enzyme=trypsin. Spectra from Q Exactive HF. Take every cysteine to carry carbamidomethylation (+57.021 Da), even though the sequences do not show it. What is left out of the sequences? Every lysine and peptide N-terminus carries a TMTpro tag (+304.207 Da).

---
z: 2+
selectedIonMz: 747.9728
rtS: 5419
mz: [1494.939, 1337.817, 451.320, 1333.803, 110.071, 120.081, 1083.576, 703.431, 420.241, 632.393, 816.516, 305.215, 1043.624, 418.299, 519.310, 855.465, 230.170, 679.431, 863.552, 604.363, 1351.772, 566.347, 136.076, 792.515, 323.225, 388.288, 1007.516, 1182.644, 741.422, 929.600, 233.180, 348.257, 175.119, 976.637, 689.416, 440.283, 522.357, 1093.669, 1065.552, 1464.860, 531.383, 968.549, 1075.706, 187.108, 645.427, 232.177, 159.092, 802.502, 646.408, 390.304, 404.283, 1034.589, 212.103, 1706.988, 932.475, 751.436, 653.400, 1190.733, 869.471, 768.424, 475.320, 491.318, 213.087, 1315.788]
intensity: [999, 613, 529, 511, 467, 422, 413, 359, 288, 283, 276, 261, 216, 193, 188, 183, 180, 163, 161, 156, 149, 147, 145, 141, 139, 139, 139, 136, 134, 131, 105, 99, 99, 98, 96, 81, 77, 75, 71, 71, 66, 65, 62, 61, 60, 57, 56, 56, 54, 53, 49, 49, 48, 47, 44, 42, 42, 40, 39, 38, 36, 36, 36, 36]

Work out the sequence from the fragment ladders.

The precursor, m/z 747.9728 with charge state 2+, has neutral mass 1493.931 Da.

y-ion series, C-terminus onward, starting at 19.018 (water plus a proton):
y1 451.320: +432.302 = K(+304.21)
y2 566.347: +115.027 = D
y3 679.431: +113.084 = L/I
y4 792.515: +113.084 = L/I
y5 863.552: +71.037 = A
y6 976.637: +113.085 = L/I
y7 1075.706: +99.069 = V
Difference between MH+ and the last y ion: 419.23 = D with the terminal +304.21

We read the b series from the N-terminus, starting from a proton (1.007):
b1 420.241: +419.234 = D with the terminal +304.21
b2 519.310: +99.069 = V
b3 632.393: +113.083 = L/I
b4 703.431: +71.038 = A
b5 816.516: +113.085 = L/I
b6 929.600: +113.084 = L/I
The whole peptide (MH+ - H2O) lies 547.33 above the last b ion, matching a gap consistent with D + K(+304.21)

Spectrum assigned to DVLALLDK (calc. 1493.931 Da). Telling L from I takes more than these masses.

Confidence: very high, 99%
Matched peaks: 305.215 tag ion, 420.241 b1, 451.320 y1, 491.318 a2, 519.310 b2, 566.347 y2, 632.393 b3, 679.431 y3, 703.431 b4, 792.515 y4, 816.516 b5, 863.552 y5, 929.600 b6, 976.637 y6, 1075.706 y7, 1494.939 prec